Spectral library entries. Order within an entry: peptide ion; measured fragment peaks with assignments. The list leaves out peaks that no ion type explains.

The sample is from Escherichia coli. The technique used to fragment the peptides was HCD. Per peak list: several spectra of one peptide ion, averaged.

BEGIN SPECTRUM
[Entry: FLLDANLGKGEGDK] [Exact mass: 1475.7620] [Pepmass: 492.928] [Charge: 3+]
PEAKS
	(120.081 | 100) [Imm-F]
	(129.102 | 19) [y1-H2O]
	(130.087 | 7) [y1-NH3]
	(147.113 | 11) [y1]
	(186.088 | 5) [internal-AN]
	(201.124 | 9) [internal-LD-CO]
	(229.118 | 13) [internal-LD]
	(233.165 | 47) [a2]
	(261.160 | 11) [b2]
	(300.155 | 3) [internal-LDA]
	(301.115 | 5) [internal-DAN]
	(319.162 | 5) [y3]
	(459.238 | 4) [y9++]
	(494.757 | 11) [y10++]
	(505.225 | 10) [y5]
	(552.270 | 13) [y11++]
	(608.813 | 18) [y12++]
	(633.323 | 3) [y6]
	(665.353 | 4) [y13++]
	(690.342 | 20) [y7]
	(803.428 | 8) [y8]
	(917.467 | 5) [y9]
	(988.506 | 5) [y10]
	(1103.531 | 5) [y11]
END SPECTRUM
Reliability: 99%

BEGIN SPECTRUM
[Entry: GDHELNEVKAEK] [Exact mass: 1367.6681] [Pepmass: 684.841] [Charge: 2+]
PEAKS
	(110.072 | 71) [Imm-H]
	(129.102 | 91) [y1-H2O]
	(130.086 | 21) [y1-NH3]
	(147.113 | 49) [y1]
	(258.145 | 33) [y2-H2O]
	(267.109 | 23) [internal-HE]
	(276.155 | 32) [y2]
	(282.119 | 10) [a3]
	(292.104 | 47) [b3-H2O]
	(310.114 | 91) [b3]
	(329.182 | 11) [y3-H2O]
	(347.192 | 69) [y3]
	(411.162 | 21) [a4]
	(421.146 | 14) [b4-H2O]
	(439.157 | 91) [b4]
	(475.288 | 41) [y4]
	(538.262 | 12) [b10-H2O++]
	(547.267 | 16) [b10++]
	(552.241 | 35) [b5]
	(574.356 | 22) [y5]
	(598.817 | 100) [y10++]
	(611.789 | 20) [b11++]
	(666.283 | 16) [b6]
	(675.837 | 55) [parent-H2O++]
	(703.398 | 13) [y6]
	(795.326 | 40) [b7]
	(817.441 | 47) [y7]
	(876.383 | 10) [b8-H2O]
	(877.371 | 10) [b8-NH3]
	(894.394 | 46) [b8]
	(930.525 | 70) [y8]
	(1059.567 | 54) [y9]
	(1093.525 | 10) [b10]
	(1222.571 | 12) [b11]
END SPECTRUM
Reliability: 99%

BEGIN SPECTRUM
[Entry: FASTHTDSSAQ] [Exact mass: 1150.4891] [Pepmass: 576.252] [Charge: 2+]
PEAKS
	(101.071 | 5) [Imm-Q]
	(110.071 | 3) [Imm-H]
	(120.081 | 40) [Imm-F]
	(130.050 | 64) [y1-NH3]
	(147.077 | 100) [y1]
	(191.118 | 19) [a2]
	(201.087 | 8) [y2-NH3]
	(218.114 | 19) [y2]
	(219.113 | 10) [b2]
	(516.256 | 6) [a5]
	(544.250 | 6) [b5]
	(645.298 | 5) [b6]
	(760.324 | 8) [b7]
	(829.347 | 7) [b8-H2O]
	(847.360 | 7) [b8]
	(916.379 | 20) [b9-H2O]
	(933.394 | 6) [y9]
	(934.391 | 9) [b9]
	(977.422 | 3) [a10]
	(987.418 | 15) [b10-H2O]
	(1005.435 | 6) [b10]
END SPECTRUM
Reliability: 99%

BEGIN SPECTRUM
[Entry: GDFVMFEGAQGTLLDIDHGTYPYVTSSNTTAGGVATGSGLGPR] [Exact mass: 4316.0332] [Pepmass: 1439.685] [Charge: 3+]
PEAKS
	(320.124 | 100) [b3]
	(391.198 | 23) [a4]
	(419.193 | 53) [b4]
	(522.240 | 14) [a5]
	(550.233 | 25) [b5]
	(697.302 | 16) [b6]
	(744.401 | 27) [y8]
	(815.438 | 53) [y9]
	(826.344 | 15) [b7]
	(914.504 | 13) [y10]
	(954.402 | 14) [b9]
	(971.530 | 24) [y11]
	(1028.549 | 79) [y12]
	(1099.586 | 47) [y13]
	(1200.635 | 40) [y14]
	(1301.682 | 25) [y15]
	(1415.723 | 21) [y16]
	(1502.758 | 23) [y17]
	(1589.801 | 37) [y18]
	(1590.783 | 30) [y18 13C]
	(1618.289 | 25) [y33++]
	(1690.836 | 51) [y19]
	(1737.835 | 15) [y36-NH3++]
	(1746.343 | 30) [y36++]
	(1789.899 | 14) [y20]
	(2050.027 | 38) [y22]
	(2371.144 | 12) [y25]
END SPECTRUM
Reliability: 99%